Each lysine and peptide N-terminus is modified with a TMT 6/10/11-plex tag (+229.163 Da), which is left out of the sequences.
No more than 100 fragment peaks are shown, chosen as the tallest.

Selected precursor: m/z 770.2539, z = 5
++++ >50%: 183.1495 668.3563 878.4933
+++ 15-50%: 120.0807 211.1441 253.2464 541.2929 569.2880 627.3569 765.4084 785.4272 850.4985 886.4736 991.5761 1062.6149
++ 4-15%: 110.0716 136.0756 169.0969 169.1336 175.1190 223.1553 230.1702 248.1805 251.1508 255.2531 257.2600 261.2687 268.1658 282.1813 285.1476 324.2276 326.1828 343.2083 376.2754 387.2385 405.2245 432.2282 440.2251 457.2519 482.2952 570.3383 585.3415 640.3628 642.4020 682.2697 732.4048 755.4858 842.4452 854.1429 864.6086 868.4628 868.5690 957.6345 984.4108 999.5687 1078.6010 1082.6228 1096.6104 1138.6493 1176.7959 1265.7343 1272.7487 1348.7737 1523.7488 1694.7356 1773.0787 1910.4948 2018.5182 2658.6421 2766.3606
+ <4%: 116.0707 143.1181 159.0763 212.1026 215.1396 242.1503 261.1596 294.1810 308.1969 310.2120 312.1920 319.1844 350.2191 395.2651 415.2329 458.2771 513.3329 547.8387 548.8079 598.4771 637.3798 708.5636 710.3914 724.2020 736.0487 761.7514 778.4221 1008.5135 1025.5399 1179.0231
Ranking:
1. DSHVPILAPLPIGFAVFLVHLATIPITGTGINPAR (confidence 99%)
Modified residues: only the fixed ones; Precursor error: +5.3 ppm; Observed mass: 3846.233 Da; Stretches of unproven order: D1-S2, P9-L10, P11-I24, P25-I26, G28-T29, P33-A34
Matched peaks: imm(H) (110.07); imm(F) (120.08); internal TG (159.08); internal AP (169.10); y1 (175.12); internal PI-CO (183.15); internal PI (211.14); internal NP (212.10); internal TI (215.14); internal HL-CO (223.16); cleaved tag (230.17); internal HL (251.15); internal FL (261.16); internal PIG (268.17); internal LAP (282.18); b3++ (285.15); internal TIP-H2O (294.18); internal PLP (308.20); internal VPI (310.21); internal TIP (312.19); internal PIL (324.23); y3-NH3 (326.18); y3 (343.21); internal LVH (350.22); internal PILA (395.27); internal PIGF (415.23); b2 (432.23); y4-NH3 (440.23); y4 (457.25); a3 (541.29); y11++ (548.81); b3 (569.29); y5 (570.34); internal PIGFAV (585.34); y6 (627.36); a4 (640.36); b4 (668.36); y7-H2O (710.39); b5 (765.41); y8 (785.43); a6 (850.50); y9-H2O (868.46); b6 (878.49); y9 (886.47); b7 (991.58); b8 (1062.61); y11-H2O (1078.60); y11 (1096.61); b10 (1272.75)

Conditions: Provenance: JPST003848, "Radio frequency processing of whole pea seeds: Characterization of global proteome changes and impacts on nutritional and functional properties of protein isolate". Species of origin: Lathyrus oleraceus subsp. oleraceus. Sample details: material: seed protein isolate. Cleaved with trypsin. The instrument in this experiment was Q Exactive.